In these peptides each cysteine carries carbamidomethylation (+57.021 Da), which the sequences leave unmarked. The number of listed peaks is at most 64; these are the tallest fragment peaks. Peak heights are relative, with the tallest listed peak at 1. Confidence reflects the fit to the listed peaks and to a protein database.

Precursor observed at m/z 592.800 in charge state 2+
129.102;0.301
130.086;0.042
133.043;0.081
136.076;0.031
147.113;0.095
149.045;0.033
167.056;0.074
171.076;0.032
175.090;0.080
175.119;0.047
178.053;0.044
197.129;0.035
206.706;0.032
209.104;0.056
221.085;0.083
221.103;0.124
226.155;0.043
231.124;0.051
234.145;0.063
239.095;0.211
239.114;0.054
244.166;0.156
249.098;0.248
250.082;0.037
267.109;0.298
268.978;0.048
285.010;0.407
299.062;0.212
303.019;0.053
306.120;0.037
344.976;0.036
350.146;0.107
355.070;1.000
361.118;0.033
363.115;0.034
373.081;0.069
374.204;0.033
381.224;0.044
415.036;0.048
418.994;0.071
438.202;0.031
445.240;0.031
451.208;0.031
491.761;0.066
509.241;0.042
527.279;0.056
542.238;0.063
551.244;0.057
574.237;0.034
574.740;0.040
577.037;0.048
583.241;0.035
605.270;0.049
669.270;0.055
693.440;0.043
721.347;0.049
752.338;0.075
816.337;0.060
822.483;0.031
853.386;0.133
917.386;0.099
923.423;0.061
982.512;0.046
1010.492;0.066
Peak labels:
y1-18 129.10
y1-17 130.09
C(cam) immonium 133.04
y1 147.11
a2 175.09
y2-18 226.16
y2 244.17
b3 363.12
y3 381.22
y8(2+) 491.76
y9(2+) 527.28
y6 693.44
y7 822.48
b8-18 923.42
y8 982.51
Suggested sequence: MACEALKHPK
ID confidence: probable
Modified residues: only the fixed ones
Share of listed intensity explained: 20%
Bond coverage: 7 of 9
Source protein: NACHT, LRR and PYD domains-containing protein 5 (NLRP5, P59047)
Protein positions: 856-865
Precursor neutral mass: 1183.585 Da

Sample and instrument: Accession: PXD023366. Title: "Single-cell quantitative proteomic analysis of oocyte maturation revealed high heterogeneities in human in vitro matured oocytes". In terms of species, the sample is from Homo sapiens. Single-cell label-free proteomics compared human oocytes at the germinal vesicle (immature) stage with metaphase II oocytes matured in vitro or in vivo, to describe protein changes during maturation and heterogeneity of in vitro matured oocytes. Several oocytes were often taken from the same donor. Sample details: material: oocyte (single cell); time: metaphase II; treatment: in vivo maturation. Proteolysis: trypsin. Tandem mass spectra were obtained on Q Exactive HF by means of HCD fragmentation.